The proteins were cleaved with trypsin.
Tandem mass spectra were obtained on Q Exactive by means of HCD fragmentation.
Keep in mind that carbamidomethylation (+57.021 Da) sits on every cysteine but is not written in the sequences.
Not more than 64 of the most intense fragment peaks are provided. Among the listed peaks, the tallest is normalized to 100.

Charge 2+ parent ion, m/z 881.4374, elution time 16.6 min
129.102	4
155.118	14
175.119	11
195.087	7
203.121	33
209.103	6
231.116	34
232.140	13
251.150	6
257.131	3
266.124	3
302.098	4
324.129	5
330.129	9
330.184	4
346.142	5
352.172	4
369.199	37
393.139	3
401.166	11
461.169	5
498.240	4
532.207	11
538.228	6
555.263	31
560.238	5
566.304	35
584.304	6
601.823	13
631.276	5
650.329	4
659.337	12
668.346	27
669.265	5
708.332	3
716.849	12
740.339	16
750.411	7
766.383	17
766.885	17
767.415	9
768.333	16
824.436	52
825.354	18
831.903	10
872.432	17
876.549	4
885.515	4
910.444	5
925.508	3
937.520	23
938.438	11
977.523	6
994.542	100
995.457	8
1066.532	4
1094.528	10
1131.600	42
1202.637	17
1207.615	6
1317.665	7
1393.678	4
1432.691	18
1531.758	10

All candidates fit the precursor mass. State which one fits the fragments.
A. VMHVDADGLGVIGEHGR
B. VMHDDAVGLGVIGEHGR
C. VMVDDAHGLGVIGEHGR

Choose C, VMVDDAHGLGVIGEHGR. Tally of matched b and y ions: 21 for A, 22 for B and 32 for C.

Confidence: confident, 99%
Fragment assignments: 175.12 = y1 | 195.09 = internal HG | 203.12 = a2 | 209.10 = internal AH | 231.12 = b2 | 232.14 = y2 | 266.12 = internal AHG | 302.10 = internal DDA | 324.13 = internal DAH | 330.13 = internal VDD | 330.18 = b3 | 346.14 = internal MVD | 352.17 = y3-NH3 | 369.20 = y3 | 401.17 = internal VDDA | 461.17 = internal MVDD | 498.24 = y4 | 555.26 = y5 | 560.24 = b5 | 566.30 = y11++ | 601.82 = y12++ | 631.28 = b6 | 659.34 = y13++ | 668.35 = y6 | 708.33 = y14-NH3++ | 716.85 = y14++ | 740.34 = a7 | 766.38 = y15++ | 766.89 = y15++ isotope | 767.42 = y7 | 768.33 = b7 | 824.44 = y8 | 825.35 = b8 | 831.90 = y16++ | 872.43 = prec-H2O++ | 910.44 = a9 | 937.52 = y9 | 938.44 = b9 | 977.52 = y10-NH3 | 994.54 = y10 | 995.46 = b10 | 1066.53 = a11 | 1094.53 = b11 | 1131.60 = y11 | 1202.64 = y12 | 1207.62 = b12 | 1317.67 = y13 | 1393.68 = b14 | 1432.69 = y14 | 1531.76 = y15